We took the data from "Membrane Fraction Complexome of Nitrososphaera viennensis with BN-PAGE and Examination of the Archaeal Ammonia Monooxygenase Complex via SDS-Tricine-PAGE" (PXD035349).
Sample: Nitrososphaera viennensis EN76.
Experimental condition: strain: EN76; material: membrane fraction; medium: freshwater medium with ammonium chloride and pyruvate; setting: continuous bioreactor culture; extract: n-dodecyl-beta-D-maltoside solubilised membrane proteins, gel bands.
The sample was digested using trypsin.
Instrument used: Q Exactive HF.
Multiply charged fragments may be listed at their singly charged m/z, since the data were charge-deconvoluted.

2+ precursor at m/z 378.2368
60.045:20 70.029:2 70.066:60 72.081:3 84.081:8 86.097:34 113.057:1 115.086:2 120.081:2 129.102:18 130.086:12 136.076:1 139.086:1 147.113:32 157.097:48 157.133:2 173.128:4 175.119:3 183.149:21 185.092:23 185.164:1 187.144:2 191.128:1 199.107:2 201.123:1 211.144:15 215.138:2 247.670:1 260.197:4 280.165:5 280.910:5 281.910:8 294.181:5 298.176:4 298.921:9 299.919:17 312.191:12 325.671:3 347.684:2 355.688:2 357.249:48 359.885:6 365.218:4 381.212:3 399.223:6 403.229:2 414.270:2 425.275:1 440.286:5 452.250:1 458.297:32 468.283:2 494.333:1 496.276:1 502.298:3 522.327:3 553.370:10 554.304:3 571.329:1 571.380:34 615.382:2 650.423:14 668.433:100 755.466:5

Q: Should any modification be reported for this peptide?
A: No modification to report.

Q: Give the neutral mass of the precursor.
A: With 1.00728 as the proton mass, (m/z − 1.00728) × 2 = 754.459 Da.

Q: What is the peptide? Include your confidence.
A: SPLTPIK
Certainty: 99%
Competing matches: none in contention

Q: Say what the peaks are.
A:
- 147.113: y1
- 260.197: y2
- 357.249: y3
- 458.297: y4
- 571.380: y5
- 668.433: y6
- 185.092: b2
- 298.176: b3
- 399.223: b4
- 496.276: b5
- 129.102: y1-H2O
- 130.086: y1-NH3
- 440.286: y4-H2O
- 553.370: y5-H2O
- 650.423: y6-H2O
- 280.165: b3-H2O
- 381.212: b4-H2O
- 60.045: a1
- 157.097: a2
- 468.283: a5
- 755.466: precursor
- 183.149: internal-PL-CO
- 187.144: internal-LT-CO
- 199.107: internal-TP
- 211.144: internal-PL
- 215.138: internal-LT
- 294.181: internal-PLT-H2O
- 312.191: internal-PLT
- 425.275: internal-LTPI
- 522.327: internal-PLTPI
- 70.066: imm(P)
- 84.081: imm(K-NH3)
- 86.097: imm(L/I)

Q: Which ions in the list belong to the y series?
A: y1, y2, y3, y4, y5 and y6.

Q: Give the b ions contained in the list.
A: b2, b3, b4 and b5.

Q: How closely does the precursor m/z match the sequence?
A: The mass error is +0.2 ppm, as the calculated m/z is 378.2367.

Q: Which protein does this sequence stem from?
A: histidine kinase (NVIE_001570, A0A060HME2), residues 414 to 420.